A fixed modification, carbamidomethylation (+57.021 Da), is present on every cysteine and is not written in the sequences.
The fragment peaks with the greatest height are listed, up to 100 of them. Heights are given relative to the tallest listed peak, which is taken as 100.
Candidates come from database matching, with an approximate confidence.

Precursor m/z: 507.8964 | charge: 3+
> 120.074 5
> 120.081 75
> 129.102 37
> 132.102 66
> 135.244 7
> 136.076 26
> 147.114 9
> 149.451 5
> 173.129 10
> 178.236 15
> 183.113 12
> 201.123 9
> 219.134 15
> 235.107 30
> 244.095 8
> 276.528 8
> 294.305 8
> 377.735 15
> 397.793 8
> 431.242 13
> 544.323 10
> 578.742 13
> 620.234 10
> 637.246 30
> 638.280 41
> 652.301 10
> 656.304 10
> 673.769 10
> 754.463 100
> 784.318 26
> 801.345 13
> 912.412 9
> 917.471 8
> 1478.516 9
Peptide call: KDDYDFKEDFSL, probability 0.99
Modified residues: none
Molecular formula: C69H96N14O25
Error: +0.2 ppm
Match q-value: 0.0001
Residues whose order the peaks leave open: K1-D5, E8-D9
Assigned peaks: 120.081 imm. F, 132.102 y1, 136.076 imm. Y, 201.123 y2-18, 219.134 y2, 578.742 b9^2+, 637.246 b5, 784.318 b6, 912.412 b7

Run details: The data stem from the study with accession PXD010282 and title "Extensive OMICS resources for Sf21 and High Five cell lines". The study's record names Spodoptera frugiperda and Trichoplusia ni. The sample: strain: High Five; material: cells; extract: tryptic peptides, high pH reversed-phase prefractionated; method: MaxQuant Andromeda peak list, HCD FTMS. Proteolysis was carried out with trypsin. Fragment peaks have been charge-reduced to 1+ wherever their charge could be determined.